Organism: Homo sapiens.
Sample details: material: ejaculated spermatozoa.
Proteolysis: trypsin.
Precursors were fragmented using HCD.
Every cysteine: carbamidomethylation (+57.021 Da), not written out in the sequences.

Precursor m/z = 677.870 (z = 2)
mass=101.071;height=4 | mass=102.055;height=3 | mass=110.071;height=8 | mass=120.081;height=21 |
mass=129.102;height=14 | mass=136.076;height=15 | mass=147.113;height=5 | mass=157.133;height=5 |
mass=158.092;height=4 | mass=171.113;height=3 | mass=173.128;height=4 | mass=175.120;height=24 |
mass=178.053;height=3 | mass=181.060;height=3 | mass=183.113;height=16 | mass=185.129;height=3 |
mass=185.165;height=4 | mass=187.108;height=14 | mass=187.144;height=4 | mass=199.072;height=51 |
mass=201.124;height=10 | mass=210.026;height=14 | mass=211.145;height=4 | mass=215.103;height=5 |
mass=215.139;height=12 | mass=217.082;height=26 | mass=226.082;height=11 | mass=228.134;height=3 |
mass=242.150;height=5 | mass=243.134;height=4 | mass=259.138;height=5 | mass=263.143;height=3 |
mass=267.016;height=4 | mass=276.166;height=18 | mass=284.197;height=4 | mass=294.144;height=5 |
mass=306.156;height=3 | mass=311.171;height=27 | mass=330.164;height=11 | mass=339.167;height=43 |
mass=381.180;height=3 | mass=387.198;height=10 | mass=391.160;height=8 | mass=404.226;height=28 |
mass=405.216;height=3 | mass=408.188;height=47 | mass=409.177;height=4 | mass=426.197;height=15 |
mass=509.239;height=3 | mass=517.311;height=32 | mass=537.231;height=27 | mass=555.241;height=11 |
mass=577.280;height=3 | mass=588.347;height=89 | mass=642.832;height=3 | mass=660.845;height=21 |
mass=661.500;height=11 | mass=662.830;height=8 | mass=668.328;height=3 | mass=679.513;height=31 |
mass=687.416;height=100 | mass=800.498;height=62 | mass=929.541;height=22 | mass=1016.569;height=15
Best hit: (pyro)-QNLSEIVALQTR [high]
Modifications: cyclisation to pyroglutamate on the N-terminus; Chemical formula: C58H99N17O20; Monoisotopic mass: 1353.7252 Da; From protein: Coiled-coil domain-containing protein 40 (CCDC40, Q4G0X9); Precursor neutral mass: 1353.725 Da; Residues whose order the peaks leave open: Q1-N2
Assigned peaks:
687.416,y6
588.347,y5
800.498,y7
199.072,SE-H2O internal
408.188,b4-H2O
339.167,b3
517.311,y4
404.226,y3
311.171,a3
537.231,b5-H2O
217.082,SE internal
175.120,y1
929.541,y8
276.166,y2
183.113,LS-H2O internal
426.197,b4
1016.569,y9
215.139,EI-CO internal
555.241,b5
330.164,LSE internal
226.082,b2
201.124,LS internal
387.198,y3-NH3
242.150,LQ internal
259.138,y2-NH3
157.133,AL-CO internal
158.092,y1-NH3
409.177,b4-NH3
101.071,immonium Q
243.134,EI internal
173.128,LS-CO internal
284.197,IVA internal
185.129,AL internal
668.328,b6
171.113,VA internal
228.134,NL internal
102.055,immonium E